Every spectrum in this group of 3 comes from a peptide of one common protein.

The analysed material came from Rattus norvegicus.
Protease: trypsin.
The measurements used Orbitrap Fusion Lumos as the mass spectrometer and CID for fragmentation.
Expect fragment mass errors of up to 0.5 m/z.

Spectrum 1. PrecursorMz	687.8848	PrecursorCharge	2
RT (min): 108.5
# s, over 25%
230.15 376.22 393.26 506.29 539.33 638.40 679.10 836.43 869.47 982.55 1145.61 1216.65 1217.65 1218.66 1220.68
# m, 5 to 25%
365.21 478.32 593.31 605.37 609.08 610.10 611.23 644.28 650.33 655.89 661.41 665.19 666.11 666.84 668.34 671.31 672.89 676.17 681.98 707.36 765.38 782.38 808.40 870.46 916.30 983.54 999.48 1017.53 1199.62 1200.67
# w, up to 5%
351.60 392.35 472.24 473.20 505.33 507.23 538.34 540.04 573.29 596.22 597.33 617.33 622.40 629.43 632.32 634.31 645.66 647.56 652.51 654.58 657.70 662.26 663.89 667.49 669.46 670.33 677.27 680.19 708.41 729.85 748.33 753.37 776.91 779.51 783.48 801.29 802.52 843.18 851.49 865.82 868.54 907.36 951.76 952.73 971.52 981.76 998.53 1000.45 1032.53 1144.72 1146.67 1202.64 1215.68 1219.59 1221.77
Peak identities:
376.22  y1 +K(tmt)
539.33  y2 +Y
668.34  y3 +E
782.38  y4 +N
869.47  y5 +S
982.55  y6 +I
393.26  b1 +(tmt)-Y
506.29  b2 +I
593.31  b3 +S
707.36  b4 +N
836.43  b5 +E
999.48  b6 +Y
650.33  y3-H2O
765.38  y4-NH3
851.49  y5-H2O
365.21  a1
478.32  a2
808.40  a5
971.52  a6
679.10  p-H2O++
507.23  b2 13C
669.46  y3 13C
708.41  b4 13C
783.48  y4 13C
870.46  y5 13C
983.54  y6 13C
1000.45  b6 13C
Top candidate: (tmt)-YISNEYK(tmt), probability 0.99

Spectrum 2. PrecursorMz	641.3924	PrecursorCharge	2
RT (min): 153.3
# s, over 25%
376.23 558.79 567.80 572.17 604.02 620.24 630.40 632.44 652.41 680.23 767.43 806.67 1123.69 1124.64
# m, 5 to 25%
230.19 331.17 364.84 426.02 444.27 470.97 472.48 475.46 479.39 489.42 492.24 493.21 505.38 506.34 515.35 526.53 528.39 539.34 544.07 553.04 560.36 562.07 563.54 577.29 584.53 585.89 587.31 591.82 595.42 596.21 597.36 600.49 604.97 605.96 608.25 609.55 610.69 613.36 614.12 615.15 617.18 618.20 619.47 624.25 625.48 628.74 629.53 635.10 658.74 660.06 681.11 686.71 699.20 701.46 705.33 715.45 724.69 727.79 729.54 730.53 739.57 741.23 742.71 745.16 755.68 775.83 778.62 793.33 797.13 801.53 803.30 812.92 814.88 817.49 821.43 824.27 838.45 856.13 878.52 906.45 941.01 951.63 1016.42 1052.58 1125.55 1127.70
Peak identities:
376.23  y1 +K(tmt)
489.42  y2 +L
652.41  y3 +Y
767.43  y4 +D
838.45  y5 +A
951.63  y6 +L
331.17  b1 +(tmt)-T
444.27  b2 +L
515.35  b3 +A
630.40  b4 +D
793.33  b5 +Y
906.45  b6 +L
821.43  y5-NH3
632.44  p-H2O++
Top candidate: (tmt)-TLADYLK(tmt), probability 0.99

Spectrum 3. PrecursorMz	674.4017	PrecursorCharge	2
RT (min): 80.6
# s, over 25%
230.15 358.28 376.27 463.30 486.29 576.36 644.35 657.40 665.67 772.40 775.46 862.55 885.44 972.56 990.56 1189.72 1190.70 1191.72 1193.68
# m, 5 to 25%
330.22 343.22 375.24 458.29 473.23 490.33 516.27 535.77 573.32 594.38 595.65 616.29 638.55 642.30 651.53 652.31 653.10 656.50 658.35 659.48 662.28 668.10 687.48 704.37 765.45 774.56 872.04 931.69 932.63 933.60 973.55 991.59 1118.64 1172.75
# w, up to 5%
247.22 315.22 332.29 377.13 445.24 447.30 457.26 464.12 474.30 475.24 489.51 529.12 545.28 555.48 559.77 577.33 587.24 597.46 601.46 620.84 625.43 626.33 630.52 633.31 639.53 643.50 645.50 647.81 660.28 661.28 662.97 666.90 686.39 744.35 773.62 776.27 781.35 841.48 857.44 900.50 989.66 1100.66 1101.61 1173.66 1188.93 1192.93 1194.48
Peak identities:
376.27  y1 +K(tmt)
463.30  y2 +S
576.36  y3 +I
704.37  y4 +Q
775.46  y5 +A
862.55  y6 +S
990.56  y7 +Q
486.29  b2 +(tmt)-QQ
573.32  b3 +S
644.35  b4 +A
772.40  b5 +Q
885.44  b6 +I
972.56  b7 +S
445.24  y2-H2O
686.39  y4-H2O
687.48  y4-NH3
626.33  b4-H2O
330.22  a1
458.29  a2
545.28  a3
358.28  b1 or y1-H2O
665.67  p-H2O++
377.13  y1 13C
464.12  y2 13C
577.33  y3 13C
645.50  b4 13C
776.27  y5 13C
991.59  y7 13C
Top candidate: (tmt)-QQSAQISK(tmt), probability 0.99

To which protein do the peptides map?
Dipeptidyl peptidase 4 (Dpp4, P14740).

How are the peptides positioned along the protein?
TLADYLK (42-48), YISNEYK (418-424), QQSAQISK (715-722).

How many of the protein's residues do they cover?
They cover 3% of the protein, 22 of its 767 residues.